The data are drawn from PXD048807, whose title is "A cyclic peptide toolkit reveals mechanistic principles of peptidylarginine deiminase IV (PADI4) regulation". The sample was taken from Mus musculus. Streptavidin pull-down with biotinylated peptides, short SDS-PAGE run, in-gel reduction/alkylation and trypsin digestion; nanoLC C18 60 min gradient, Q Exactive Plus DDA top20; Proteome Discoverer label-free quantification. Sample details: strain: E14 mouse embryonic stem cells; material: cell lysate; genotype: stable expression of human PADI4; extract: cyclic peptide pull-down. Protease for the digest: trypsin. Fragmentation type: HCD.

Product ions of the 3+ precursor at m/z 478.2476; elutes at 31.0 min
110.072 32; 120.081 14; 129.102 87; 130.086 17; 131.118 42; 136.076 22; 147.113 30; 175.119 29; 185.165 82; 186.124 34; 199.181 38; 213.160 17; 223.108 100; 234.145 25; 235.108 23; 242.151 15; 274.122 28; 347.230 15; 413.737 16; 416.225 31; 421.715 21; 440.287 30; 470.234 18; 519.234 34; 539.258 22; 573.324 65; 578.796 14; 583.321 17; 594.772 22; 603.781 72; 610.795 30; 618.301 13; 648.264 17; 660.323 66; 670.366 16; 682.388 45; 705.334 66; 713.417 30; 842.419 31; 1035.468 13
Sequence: IVGKM(ox)EADPELSK, almost certain, 99%
Modifications: oxidation on M5
Formula: C61H105N15O22S
Precursor mass error: -4.9 ppm
Bonds covered: 7 of 12
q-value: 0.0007
Protein match: U5 small nuclear ribonucleoprotein 200 kDa helicase (Snrnp200, Q6P4T2)
Protein positions: 346-358
Taxon: Mus musculus
Measured neutral mass: 1431.721 Da
Fragment matches: y1 147.113, y2 234.145, y3 347.230, y5 573.324, y9 1035.468, y11^2+ 610.795, y12^2+ 660.323, b2 213.160, y1-H2O 129.102, y1-NH3 130.086, y11-CH4SO^2+ 578.796, b9-H2O^2+ 470.234, a2 185.165